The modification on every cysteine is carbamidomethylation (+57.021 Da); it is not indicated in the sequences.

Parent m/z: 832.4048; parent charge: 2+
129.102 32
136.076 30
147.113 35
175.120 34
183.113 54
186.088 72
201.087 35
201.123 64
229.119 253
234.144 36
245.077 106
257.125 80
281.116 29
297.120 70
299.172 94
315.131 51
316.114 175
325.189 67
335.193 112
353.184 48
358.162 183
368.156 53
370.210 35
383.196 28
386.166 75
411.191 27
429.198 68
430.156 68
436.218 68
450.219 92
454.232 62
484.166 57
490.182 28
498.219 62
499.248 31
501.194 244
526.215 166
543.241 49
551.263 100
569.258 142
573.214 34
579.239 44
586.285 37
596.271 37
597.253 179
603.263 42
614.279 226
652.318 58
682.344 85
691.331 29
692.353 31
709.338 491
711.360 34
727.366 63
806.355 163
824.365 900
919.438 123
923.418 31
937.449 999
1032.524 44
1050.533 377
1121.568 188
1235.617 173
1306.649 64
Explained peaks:
y1-H2O 129.102
y1 147.113
internal AN 186.088
internal EA 201.087
a2 201.123
b2 229.119
y2 234.144
internal DE 245.077
internal ANA 257.125
internal EAN-H2O 297.120
internal NAI 299.172
internal EAN 315.131
internal DEA 316.114
y3 335.193
b3 358.162
internal ANAI 370.210
internal EANA 386.166
b4-H2O 411.191
b4 429.198
internal DEAN 430.156
y4 450.219
b5-NH3 526.215
b5 543.241
y5 551.263
a6 586.285
b6-H2O 596.271
b6-NH3 597.253
b6 614.279
y6 652.318
y7-H2O 691.331
y7 709.338
b7 727.366
y8-H2O 806.355
y8 824.365
y9-H2O 919.438
y9 937.449
y10-H2O 1032.524
y10 1050.533
y11 1121.568
y12 1235.617
y13 1306.649
Ranked matches:
1. IDEANAIIN[+0.9840]GTTDTSK (prob. 0.99)
Monoisotopic mass: 1662.7948 Da; Mass error: +0.1 ppm; Matched intensity: 82%; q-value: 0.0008; Protein: Branched-chain-amino-acid aminotransferase (SMACR_05595, A0A8S8ZEV9); Neutral mass: 1662.795 Da; Order not shown by the fragments: I1-D2

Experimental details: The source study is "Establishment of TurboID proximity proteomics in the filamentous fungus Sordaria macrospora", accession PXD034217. The sample derives from Sordaria macrospora. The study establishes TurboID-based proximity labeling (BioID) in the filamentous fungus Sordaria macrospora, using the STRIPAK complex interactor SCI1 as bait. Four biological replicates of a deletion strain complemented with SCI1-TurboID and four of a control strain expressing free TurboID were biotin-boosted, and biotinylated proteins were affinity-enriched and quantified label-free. Sample conditions: material: mycelium; medium: Sordaria Westergaard's medium with 50 nM biotin and 40 mg/L arginine; time: 4 days growth; treatment: biotin boost 10 µM, 30 min; extract: biotin affinity purification (Strep-Tactin). The protease used was trypsin. Instrument of acquisition: Q Exactive HF. Where isotope peaks gave a fragment's charge, it was converted to its singly charged m/z.